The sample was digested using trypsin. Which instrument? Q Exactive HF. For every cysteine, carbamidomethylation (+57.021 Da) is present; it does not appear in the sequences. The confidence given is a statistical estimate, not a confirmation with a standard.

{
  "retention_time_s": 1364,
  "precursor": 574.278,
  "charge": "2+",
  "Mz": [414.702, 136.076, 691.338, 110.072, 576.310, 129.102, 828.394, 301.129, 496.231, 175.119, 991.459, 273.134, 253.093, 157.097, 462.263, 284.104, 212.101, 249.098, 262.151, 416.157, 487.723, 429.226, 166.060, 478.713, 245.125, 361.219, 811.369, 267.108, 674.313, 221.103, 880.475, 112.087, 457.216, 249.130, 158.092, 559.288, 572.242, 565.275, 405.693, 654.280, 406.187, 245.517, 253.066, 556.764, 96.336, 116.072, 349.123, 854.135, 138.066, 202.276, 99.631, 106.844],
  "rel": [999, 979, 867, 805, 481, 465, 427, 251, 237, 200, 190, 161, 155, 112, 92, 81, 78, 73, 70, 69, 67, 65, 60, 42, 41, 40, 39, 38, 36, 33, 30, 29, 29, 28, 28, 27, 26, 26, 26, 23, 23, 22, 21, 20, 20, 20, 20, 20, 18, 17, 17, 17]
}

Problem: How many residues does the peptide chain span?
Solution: Residues: 10.

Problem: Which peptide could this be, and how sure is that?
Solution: GVYHDNTVSR
Estimated probability: 99%

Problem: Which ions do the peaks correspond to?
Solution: 110.072 -> imm. H | 112.087 -> imm. R-NH3 | 129.102 -> a2 | 136.076 -> imm. Y | 157.097 -> b2 | 158.092 -> y1-NH3 | 175.119 -> y1 | 245.125 -> y2-NH3 | 253.093 -> internal-HD | 262.151 -> y2 | 273.134 -> internal-YH-CO | 301.129 -> internal-YH | 361.219 -> y3 | 405.693 -> y7-H2O(2+) | 406.187 -> y7-NH3(2+) | 414.702 -> y7(2+) | 416.157 -> internal-YHD | 429.226 -> a4 | 457.216 -> b4 | 462.263 -> y4 | 478.713 -> b9-NH3(2+) | 487.723 -> y8-NH3(2+) | 496.231 -> y8(2+) | 559.288 -> y5-NH3 | 565.275 -> precursor-H2O(2+) | 572.242 -> b5 | 576.310 -> y5 | 674.313 -> y6-NH3 | 691.338 -> y6 | 811.369 -> y7-NH3 | 828.394 -> y7 | 991.459 -> y8

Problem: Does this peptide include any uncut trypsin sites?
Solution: No.